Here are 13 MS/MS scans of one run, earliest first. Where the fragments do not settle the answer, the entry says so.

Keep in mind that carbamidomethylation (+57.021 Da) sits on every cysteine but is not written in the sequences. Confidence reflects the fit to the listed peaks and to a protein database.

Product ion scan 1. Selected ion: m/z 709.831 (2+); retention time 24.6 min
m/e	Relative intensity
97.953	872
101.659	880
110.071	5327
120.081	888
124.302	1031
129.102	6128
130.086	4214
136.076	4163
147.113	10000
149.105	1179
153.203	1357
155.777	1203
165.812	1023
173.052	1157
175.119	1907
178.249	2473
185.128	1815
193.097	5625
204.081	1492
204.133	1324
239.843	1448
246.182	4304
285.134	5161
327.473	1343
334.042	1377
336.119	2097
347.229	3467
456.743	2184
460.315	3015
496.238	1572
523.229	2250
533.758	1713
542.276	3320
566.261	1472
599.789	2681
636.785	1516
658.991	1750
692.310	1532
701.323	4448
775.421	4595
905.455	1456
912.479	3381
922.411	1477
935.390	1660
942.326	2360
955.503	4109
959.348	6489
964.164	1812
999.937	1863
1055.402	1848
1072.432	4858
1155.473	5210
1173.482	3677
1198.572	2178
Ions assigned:
| m/z | ion |
|---|---|
| 147.113 | y1 |
| 246.182 | y2 |
| 347.229 | y3 |
| 460.315 | y4 |
| 775.421 | y7 |
| 912.479 | y8 |
| 456.743 | y8^2 |
| 542.276 | y10^2 |
| 1198.572 | y11 |
| 599.789 | y11^2 |
| 336.119 | b3 |
| 959.348 | b9 |
| 1072.432 | b10 |
| 1173.482 | b11 |
| 636.785 | b12^2 |
| 129.102 | y1-H2O |
| 130.086 | y1-NH3 |
| 533.758 | y10-NH3^2 |
| 942.326 | b9-NH3 |
| 1055.402 | b10-NH3 |
| 1155.473 | b11-H2O |
| 193.097 | a2 |
| 701.323 | precursor-NH3^2 |
| 110.071 | immonium H |
| 136.076 | immonium Y |
Likeliest peptide: GYDGNHGE[+14.0157]DITVK
P(correct): 0.70
Also possible: GYDGNHGED[+14.0157]ITVK (prob. 0.20)
Same sequence; the site is what is uncertain.

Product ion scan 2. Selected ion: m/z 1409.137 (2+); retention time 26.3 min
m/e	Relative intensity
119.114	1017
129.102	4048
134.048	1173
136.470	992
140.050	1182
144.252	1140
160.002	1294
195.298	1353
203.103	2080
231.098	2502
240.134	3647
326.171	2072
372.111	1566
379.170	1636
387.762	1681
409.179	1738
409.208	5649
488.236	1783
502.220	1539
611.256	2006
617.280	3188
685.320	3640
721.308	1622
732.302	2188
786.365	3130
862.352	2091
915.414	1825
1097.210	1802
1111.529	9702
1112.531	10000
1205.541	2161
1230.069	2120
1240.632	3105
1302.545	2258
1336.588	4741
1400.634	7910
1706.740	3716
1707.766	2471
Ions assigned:
| m/z | ion |
|---|---|
| 409.208 | y3 |
| 685.320 | y5 |
| 786.365 | y6 |
| 915.414 | y7 |
| 1111.529 | y9 |
| 231.098 | b2 |
| 488.236 | b4 |
| 617.280 | b5 |
| 732.302 | b6 |
| 129.102 | y1-H2O |
| 203.103 | a2 |
| 326.171 | PVE internal |
| 1112.531 | y9 13C |
Likeliest peptide: TEEKEDESNKEEEKPVETFEFDK isolated at M+1
P(correct): 0.90
Calculated mass: 2815.2560 Da; Explained intensity: 48%; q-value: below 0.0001

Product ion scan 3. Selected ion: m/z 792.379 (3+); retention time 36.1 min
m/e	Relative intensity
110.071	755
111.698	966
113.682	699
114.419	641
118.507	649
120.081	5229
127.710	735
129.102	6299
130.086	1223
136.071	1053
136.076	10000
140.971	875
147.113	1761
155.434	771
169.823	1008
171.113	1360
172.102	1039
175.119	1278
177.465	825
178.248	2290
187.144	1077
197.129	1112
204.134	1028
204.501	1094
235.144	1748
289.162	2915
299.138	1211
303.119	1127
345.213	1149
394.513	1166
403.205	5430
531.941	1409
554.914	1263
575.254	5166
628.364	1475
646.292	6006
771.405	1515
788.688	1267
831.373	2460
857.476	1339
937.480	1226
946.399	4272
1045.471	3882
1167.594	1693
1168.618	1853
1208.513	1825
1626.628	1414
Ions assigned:
| m/z | ion |
|---|---|
| 175.119 | y1 |
| 289.162 | y2 |
| 403.205 | y3 |
| 575.254 | y5 |
| 646.292 | y6 |
| 831.373 | y8 |
| 946.399 | y9 |
| 1045.471 | y10 |
| 628.364 | b6 |
| 857.476 | b8 |
| 1167.594 | b10 |
| 120.081 | immonium F |
| 136.076 | immonium Y |
Likeliest peptide: IDKVTATQFYYVDNAAGN[+0.9840]NNR
P(correct): 0.90
Also possible: IDKVTATQFYYVDNAAGNN[+0.9840]NR (prob. 0.10)
Same sequence; the site is what is uncertain.
Calculated mass: 2374.1190 Da; Explained intensity: 53%; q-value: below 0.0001

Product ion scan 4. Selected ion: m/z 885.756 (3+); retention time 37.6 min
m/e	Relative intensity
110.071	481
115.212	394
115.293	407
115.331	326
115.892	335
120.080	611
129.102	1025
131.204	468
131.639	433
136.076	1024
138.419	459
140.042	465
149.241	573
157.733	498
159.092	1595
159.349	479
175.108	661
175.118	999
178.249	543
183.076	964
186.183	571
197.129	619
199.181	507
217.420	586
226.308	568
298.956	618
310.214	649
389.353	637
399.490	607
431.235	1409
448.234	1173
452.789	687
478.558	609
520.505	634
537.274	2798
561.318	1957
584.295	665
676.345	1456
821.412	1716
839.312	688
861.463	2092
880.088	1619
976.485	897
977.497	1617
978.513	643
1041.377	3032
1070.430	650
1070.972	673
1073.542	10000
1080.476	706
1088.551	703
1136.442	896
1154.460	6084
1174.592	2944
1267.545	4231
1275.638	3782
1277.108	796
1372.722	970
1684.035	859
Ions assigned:
| m/z | ion |
|---|---|
| 175.118 | y1 |
| 448.234 | y3 |
| 561.318 | y4 |
| 676.345 | y5 |
| 861.463 | y7 |
| 431.235 | y7^2 |
| 976.485 | y8 |
| 1073.542 | y9 |
| 537.274 | y9^2 |
| 1174.592 | y10 |
| 1275.638 | y11 |
| 839.312 | b7 |
| 1041.377 | b9 |
| 1154.460 | b10 |
| 1267.545 | b11 |
| 183.076 | b2-H2O |
| 1136.442 | b10-H2O |
| 880.088 | precursor-NH3^3 |
| 110.071 | immonium H |
Likeliest peptide: [+42.0106]-ASEENEHSDIIITTPDGKDILCR
P(correct): 0.85
Calculated mass: 2654.2494 Da; Explained intensity: 63%; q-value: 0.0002

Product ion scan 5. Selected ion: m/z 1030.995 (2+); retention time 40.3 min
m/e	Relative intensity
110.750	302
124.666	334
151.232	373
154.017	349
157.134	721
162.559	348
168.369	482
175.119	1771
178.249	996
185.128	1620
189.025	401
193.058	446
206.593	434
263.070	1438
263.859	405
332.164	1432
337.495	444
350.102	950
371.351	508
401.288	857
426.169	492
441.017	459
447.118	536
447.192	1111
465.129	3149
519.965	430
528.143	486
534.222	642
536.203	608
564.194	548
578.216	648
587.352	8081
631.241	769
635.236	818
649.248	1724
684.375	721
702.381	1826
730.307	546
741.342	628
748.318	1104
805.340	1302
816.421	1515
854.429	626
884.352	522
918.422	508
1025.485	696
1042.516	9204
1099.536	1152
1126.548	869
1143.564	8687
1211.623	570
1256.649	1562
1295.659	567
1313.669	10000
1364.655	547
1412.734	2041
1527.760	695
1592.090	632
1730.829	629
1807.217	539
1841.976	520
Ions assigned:
| m/z | ion |
|---|---|
| 175.119 | y1 |
| 401.288 | y3 |
| 587.352 | y5 |
| 702.381 | y6 |
| 816.421 | y7 |
| 1042.516 | y9 |
| 1143.564 | y10 |
| 1256.649 | y11 |
| 1313.669 | y12 |
| 1412.734 | y13 |
| 1527.760 | y14 |
| 185.128 | b2 |
| 332.164 | b3 |
| 447.192 | b4 |
| 534.222 | b5 |
| 649.248 | b6 |
| 748.318 | b7 |
| 805.340 | b8 |
| 918.422 | b9 |
| 1025.485 | y9-NH3 |
| 1295.659 | y12-H2O |
| 631.241 | b6-H2O |
| 730.307 | b7-H2O |
| 741.342 | b8-CH4SO |
| 854.429 | b9-CH4SO |
| 157.134 | a2 |
| 263.070 | M[+15.9949]D internal |
| 350.102 | M[+15.9949]DS internal |
| 465.129 | M[+15.9949]DSD internal |
Likeliest peptide: AIM[+15.9949]DSDVGITPENN[+0.9840]GELIR
P(correct): 0.99
Calculated mass: 2059.9732 Da; Explained intensity: 79%; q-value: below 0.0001

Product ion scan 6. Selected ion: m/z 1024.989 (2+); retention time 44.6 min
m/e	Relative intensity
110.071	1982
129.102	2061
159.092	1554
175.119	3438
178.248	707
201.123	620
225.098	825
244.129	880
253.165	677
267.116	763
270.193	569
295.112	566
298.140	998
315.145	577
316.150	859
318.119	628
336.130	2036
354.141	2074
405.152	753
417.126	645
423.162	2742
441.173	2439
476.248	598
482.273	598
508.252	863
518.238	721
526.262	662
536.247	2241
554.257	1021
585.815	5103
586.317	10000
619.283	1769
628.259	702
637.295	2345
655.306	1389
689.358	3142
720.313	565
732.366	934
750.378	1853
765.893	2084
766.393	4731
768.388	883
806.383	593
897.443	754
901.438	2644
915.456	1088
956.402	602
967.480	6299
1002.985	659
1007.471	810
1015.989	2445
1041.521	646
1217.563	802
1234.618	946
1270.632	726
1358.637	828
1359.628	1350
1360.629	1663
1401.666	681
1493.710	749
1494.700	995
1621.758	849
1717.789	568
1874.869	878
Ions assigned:
| m/z | ion |
|---|---|
| 175.119 | y1 |
| 689.358 | y6 |
| 901.438 | y8 |
| 585.815 | y10^2 |
| 316.150 | b3 |
| 1358.637 | b12 |
| 298.140 | b3-H2O |
| 586.317 | y10^2 13C |
Likeliest peptide: DSISDLMDIRPDTANVER isolated at M+2
P(correct): 0.55

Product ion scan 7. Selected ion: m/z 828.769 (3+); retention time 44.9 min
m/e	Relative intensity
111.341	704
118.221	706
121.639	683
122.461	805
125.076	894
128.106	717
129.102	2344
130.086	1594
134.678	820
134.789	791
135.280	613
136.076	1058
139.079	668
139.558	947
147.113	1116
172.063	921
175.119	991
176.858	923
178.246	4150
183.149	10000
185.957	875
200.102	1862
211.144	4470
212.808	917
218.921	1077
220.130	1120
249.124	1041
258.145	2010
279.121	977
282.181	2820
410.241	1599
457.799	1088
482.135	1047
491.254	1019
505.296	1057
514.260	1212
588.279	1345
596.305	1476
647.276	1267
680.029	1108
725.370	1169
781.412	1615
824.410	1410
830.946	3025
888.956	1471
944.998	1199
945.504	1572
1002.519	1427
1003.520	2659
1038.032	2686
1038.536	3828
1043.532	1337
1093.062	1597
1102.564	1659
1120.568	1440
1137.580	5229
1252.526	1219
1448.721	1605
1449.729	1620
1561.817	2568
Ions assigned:
| m/z | ion |
|---|---|
| 147.113 | y1 |
| 1448.721 | y13 |
| 1561.817 | y14 |
| 781.412 | y14^2 |
| 830.946 | y15^2 |
| 944.998 | y17^2 |
| 1002.519 | y18^2 |
| 1038.032 | y19^2 |
| 1137.580 | y21^2 |
| 211.144 | b2 |
| 282.181 | b3 |
| 410.241 | b4 |
| 596.305 | b6 |
| 824.410 | b8 |
| 129.102 | y1-H2O |
| 130.086 | y1-NH3 |
| 258.145 | y2-NH3 |
| 588.279 | y5-H2O |
| 1093.062 | y20-H2O^2 |
| 183.149 | a2 |
| 200.102 | AQ internal |
| 945.504 | y17^2 13C |
| 1038.536 | y19^2 13C |
| 1449.729 | y13 13C |
Likeliest peptide: PIAQADIDVLGGQFRPVTEAMQK
P(correct): 0.90
Calculated mass: 2483.2842 Da; Explained intensity: 59%; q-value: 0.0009

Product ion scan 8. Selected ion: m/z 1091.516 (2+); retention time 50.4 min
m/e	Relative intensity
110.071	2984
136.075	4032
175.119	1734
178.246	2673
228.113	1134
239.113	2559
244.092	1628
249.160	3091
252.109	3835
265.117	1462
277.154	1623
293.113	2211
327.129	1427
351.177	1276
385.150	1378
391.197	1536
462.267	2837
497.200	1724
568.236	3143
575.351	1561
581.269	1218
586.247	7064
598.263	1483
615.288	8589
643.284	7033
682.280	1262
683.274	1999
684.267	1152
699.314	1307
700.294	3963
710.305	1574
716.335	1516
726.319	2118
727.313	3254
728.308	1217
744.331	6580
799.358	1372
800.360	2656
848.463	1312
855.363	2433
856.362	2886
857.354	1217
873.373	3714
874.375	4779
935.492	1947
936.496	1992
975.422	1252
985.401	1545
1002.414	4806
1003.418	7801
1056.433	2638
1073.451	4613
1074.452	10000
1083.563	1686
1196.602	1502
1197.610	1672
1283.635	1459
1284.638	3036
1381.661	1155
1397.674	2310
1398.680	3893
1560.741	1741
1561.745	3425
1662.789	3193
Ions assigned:
| m/z | ion |
|---|---|
| 175.119 | y1 |
| 462.267 | y4 |
| 575.351 | y5 |
| 848.463 | y7 |
| 935.492 | y8 |
| 1196.602 | y10 |
| 1283.635 | y11 |
| 1397.674 | y12 |
| 1560.741 | y13 |
| 277.154 | b2 |
| 391.197 | b3 |
| 249.160 | a2 |
| 136.075 | immonium Y |
| 936.496 | y8 13C |
| 1197.610 | y10 13C |
| 1284.638 | y11 13C |
| 1398.680 | y12 13C |
| 1561.745 | y13 13C |
Likeliest peptide: YINETYNSNFSSWISSLR isolated at M+1
P(correct): 0.98
Calculated mass: 2180.0174 Da; Explained intensity: 23%; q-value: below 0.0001

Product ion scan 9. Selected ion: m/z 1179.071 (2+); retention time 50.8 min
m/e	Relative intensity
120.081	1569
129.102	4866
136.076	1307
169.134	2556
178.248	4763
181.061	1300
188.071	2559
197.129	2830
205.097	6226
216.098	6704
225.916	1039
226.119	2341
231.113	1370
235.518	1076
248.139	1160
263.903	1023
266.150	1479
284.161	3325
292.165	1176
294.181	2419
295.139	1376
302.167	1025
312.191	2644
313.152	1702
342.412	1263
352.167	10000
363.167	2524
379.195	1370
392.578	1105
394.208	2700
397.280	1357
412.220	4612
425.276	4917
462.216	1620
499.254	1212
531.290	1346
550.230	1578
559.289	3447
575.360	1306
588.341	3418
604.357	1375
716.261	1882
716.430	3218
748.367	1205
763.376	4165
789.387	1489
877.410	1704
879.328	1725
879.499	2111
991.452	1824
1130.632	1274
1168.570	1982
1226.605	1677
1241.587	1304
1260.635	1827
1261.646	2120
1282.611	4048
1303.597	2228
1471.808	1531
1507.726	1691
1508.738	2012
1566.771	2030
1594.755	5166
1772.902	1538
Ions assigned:
| m/z | ion |
|---|---|
| 205.097 | y1 |
| 352.167 | y2 |
| 763.376 | y6 |
| 292.165 | b2 |
| 716.430 | b6 |
| 879.499 | b7 |
| 1168.570 | b9 |
| 1282.611 | b11 |
| 1507.726 | b13 |
| 1594.755 | b14 |
| 462.216 | y3-H2O |
| 550.230 | y4-NH3 |
| 1566.771 | a14 |
| 266.150 | SPV-H2O internal |
| 284.161 | SPV internal |
| 294.181 | PTL-H2O internal |
| 295.139 | PQS-H2O internal |
| 312.191 | PTL internal |
| 313.152 | PQS internal |
| 363.167 | SQF internal |
| 412.220 | QSPV internal |
| 425.276 | PTLL internal |
| 559.289 | PVSQF internal |
| 588.341 | PTLLY internal |
| 748.367 | PTLLYC internal |
| 120.081 | immonium F |
| 136.076 | immonium Y |
| 1508.738 | b13 13C |
Likeliest peptide: KYPTLLYCEGGPQSPVSQFW
P(correct): 0.90
Calculated mass: 2356.1198 Da; Explained intensity: 54%; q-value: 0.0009; Peptide ends: one end was not made by the enzyme

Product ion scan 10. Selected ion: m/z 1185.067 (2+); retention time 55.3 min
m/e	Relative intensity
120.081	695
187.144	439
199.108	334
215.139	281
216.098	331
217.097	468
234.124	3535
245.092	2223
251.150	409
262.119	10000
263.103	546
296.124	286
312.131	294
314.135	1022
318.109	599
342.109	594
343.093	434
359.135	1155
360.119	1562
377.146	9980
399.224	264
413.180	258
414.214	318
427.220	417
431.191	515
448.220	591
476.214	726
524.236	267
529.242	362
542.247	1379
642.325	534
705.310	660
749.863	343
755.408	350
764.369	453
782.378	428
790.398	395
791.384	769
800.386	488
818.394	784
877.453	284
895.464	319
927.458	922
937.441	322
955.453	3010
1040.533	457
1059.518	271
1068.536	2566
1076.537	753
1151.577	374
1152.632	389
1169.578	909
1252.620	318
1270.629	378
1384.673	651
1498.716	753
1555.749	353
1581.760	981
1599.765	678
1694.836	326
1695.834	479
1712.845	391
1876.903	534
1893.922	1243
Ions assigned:
| m/z | ion |
|---|---|
| 1076.537 | y9 |
| 1695.834 | y14 |
| 1893.922 | y16 |
| 262.119 | b2 |
| 377.146 | b3 |
| 476.214 | b4 |
| 1059.518 | y9-NH3 |
| 1876.903 | y16-NH3 |
| 245.092 | b2-NH3 |
| 359.135 | b3-H2O |
| 360.119 | b3-NH3 |
| 234.124 | a2 |
| 448.220 | a4 |
| 187.144 | IT-CO internal |
| 199.108 | PT internal |
| 215.139 | IT internal |
| 216.098 | TN internal |
| 251.150 | LH internal |
| 263.103 | FD internal |
| 296.124 | PTD-H2O internal |
| 314.135 | PTD internal |
| 414.214 | YLH internal |
| 427.220 | PTDL internal |
| 431.191 | TTNN internal |
| 529.242 | DYLH internal |
| 542.247 | PTDLD internal |
| 705.310 | PTDLDY internal |
| 120.081 | immonium F |
Likeliest peptide: NFDVPTDLDYLHITTNNTIY
P(correct): 0.90
Calculated mass: 2368.1223 Da; Explained intensity: 65%; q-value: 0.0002; Peptide ends: one end was not made by the enzyme

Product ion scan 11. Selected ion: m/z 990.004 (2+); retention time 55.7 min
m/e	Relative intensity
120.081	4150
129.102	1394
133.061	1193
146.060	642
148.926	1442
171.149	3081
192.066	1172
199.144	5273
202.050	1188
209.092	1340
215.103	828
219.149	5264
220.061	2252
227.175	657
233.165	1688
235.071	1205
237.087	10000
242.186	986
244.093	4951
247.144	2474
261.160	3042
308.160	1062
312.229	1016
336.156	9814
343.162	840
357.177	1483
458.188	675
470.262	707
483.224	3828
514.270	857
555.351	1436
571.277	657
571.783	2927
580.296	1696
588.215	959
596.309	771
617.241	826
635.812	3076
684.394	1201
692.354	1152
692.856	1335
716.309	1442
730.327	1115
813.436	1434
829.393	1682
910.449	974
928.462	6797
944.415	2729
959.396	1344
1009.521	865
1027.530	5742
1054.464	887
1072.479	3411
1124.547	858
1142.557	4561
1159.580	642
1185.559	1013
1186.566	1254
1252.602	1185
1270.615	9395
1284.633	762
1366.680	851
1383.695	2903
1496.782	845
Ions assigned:
| m/z | ion |
|---|---|
| 237.087 | y1 |
| 336.156 | y2 |
| 483.224 | y3 |
| 596.309 | y4 |
| 199.144 | b2 |
| 312.229 | b3 |
| 555.351 | b5 |
| 684.394 | b6 |
| 813.436 | b7 |
| 928.462 | b8 |
| 1027.530 | b9 |
| 514.270 | b9^2 |
| 1142.557 | b10 |
| 571.783 | b10^2 |
| 1270.615 | b11 |
| 635.812 | b11^2 |
| 1383.695 | b12 |
| 692.354 | b12^2 |
| 1496.782 | b13 |
| 910.449 | b8-H2O |
| 1009.521 | b9-H2O |
| 1124.547 | b10-H2O |
| 1252.602 | b11-H2O |
| 1366.680 | b12-NH3 |
| 171.149 | a2 |
| 215.103 | DV internal |
| 219.149 | FV-CO internal |
| 227.175 | IL internal |
| 233.165 | LF-CO internal |
| 242.186 | IK internal |
| 244.093 | DQ internal |
| 247.144 | FV internal |
| 261.160 | LF internal |
| 343.162 | VDQ internal |
| 357.177 | DQI internal |
| 458.188 | DVDQ internal |
| 470.262 | DQIL internal |
| 120.081 | immonium F |
| 692.856 | b12^2 13C |
Likeliest peptide: VVIKDEEDVDQILFVW[+31.9898]
P(correct): 0.90
Calculated mass: 1977.9935 Da; Explained intensity: 77%; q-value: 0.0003

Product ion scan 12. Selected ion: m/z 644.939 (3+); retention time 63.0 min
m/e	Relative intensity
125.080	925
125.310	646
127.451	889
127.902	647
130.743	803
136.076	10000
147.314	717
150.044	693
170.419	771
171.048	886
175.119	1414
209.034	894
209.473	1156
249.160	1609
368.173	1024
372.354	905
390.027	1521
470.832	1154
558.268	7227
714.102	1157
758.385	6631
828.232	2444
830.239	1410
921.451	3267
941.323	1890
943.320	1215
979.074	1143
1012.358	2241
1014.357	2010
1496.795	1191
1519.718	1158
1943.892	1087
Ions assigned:
| m/z | ion |
|---|---|
| 175.119 | y1 |
| 558.268 | y4 |
| 758.385 | y6 |
| 921.451 | y7 |
| 828.232 | b7 |
| 941.323 | b8 |
| 1012.358 | b9 |
| 136.076 | immonium Y |
Likeliest peptide: QLVGDM[+15.9949]DLAYLSGYYR and an iron(III) ion in place of three protons (+52.911 Da), position not fixed by the fragments
P(correct): 0.40

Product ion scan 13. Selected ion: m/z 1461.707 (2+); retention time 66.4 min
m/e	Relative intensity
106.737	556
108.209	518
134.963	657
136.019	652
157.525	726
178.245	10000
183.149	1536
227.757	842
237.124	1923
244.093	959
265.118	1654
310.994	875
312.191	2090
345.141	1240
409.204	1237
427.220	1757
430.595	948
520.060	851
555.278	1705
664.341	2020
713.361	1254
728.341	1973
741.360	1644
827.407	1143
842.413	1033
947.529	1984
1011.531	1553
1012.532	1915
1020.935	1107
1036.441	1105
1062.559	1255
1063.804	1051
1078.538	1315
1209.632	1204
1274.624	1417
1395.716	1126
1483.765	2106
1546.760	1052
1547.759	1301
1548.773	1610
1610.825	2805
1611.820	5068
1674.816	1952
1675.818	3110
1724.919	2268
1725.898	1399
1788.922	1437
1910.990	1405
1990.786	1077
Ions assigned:
| m/z | ion |
|---|---|
| 728.341 | y6 |
| 827.407 | y7 |
| 1011.531 | y9 |
| 1546.760 | y14 |
| 1674.816 | y16 |
| 265.118 | b2 |
| 664.341 | y6-CH4SO |
| 947.529 | y9-CH4SO |
| 1062.559 | y10-CH4SO |
| 1209.632 | y11-CH4SO |
| 1610.825 | y16-CH4SO |
| 237.124 | a2 |
| 1012.532 | y9 13C |
| 1547.759 | y14 13C |
| 1548.773 | y14 13C2 |
| 1611.820 | y16-CH4SO 13C |
| 1675.818 | y16 13C |
Likeliest peptide: TYEPITDQWIGASSVFDALVSM[+15.9949]ATFR isolated at M+1
P(correct): 0.60

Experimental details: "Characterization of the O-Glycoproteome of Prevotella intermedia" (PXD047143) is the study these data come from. Organism: Prevotella intermedia ATCC 25611 = DSM 20706. Sample conditions: strain: ATCC 25611. Cleaved with trypsin. Acquisition was done on Orbitrap Fusion Lumos.